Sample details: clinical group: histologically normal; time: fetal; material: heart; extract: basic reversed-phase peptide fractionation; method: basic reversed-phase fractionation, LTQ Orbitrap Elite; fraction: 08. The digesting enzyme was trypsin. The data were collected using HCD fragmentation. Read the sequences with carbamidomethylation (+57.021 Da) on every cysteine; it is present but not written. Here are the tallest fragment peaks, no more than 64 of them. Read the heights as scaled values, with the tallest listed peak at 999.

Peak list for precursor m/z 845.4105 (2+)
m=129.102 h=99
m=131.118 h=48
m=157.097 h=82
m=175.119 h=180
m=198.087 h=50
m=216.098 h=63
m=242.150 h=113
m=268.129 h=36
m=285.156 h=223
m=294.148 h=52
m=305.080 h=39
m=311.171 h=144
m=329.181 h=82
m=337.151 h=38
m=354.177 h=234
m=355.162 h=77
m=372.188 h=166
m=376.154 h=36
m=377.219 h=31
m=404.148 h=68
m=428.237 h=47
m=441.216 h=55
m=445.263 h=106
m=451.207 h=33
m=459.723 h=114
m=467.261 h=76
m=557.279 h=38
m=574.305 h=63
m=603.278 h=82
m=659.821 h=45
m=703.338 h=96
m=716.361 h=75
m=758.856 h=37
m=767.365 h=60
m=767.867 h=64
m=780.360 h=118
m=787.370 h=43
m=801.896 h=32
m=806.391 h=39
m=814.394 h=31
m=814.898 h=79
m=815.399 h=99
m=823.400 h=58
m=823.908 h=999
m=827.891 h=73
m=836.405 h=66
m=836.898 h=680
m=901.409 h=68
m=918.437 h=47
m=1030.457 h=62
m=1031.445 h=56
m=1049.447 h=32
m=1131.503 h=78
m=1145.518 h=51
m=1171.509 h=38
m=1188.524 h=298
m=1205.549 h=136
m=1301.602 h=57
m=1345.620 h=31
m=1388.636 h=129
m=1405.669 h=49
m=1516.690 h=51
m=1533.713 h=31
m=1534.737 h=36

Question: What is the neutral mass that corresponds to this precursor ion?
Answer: It comes to 1688.806 Da, via (m/z − 1.00728) × 2.

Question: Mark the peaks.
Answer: 175.119 (y1) | 445.263 (y3) | 574.305 (y4) | 918.437 (y7) | 459.723 (y7²⁺) | 1205.549 (y10) | 603.278 (y10²⁺) | 659.821 (y11²⁺) | 1405.669 (y12) | 1533.713 (y13) | 767.365 (y13²⁺) | 157.097 (b1) | 285.156 (b2) | 372.188 (b3) | 428.237 (y3-NH3) | 557.279 (y4-NH3) | 787.370 (y6-NH3) | 901.409 (y7-NH3) | 451.207 (y7-NH3²⁺) | 1030.457 (y8-NH3) | 1131.503 (y9-NH3) | 1188.524 (y10-NH3) | 1301.602 (y11-NH3) | 1388.636 (y12-NH3) | 1516.690 (y13-NH3) | 758.856 (y13-NH3²⁺) | 268.129 (b2-NH3) | 354.177 (b3-H2O) | 355.162 (b3-NH3) | 467.261 (b4-H2O) | 129.102 (a1) | 836.405 (parent-H2O²⁺) | 836.898 (parent-NH3²⁺) | 198.087 (internal QS-H2O) | 216.098 (internal QS) | 311.171 (internal QSI-H2O) | 329.181 (internal QSI) | 767.867 (y13²⁺ M+1)

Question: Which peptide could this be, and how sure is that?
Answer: (carb)-LQSIGTENTEENRR
Probability: 99%

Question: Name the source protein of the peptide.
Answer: Fructose-bisphosphate aldolase A (ALDOA, P04075), residues 44 to 57.

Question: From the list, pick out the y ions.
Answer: y1, y3, y4, y7, y10, y11, y12 and y13.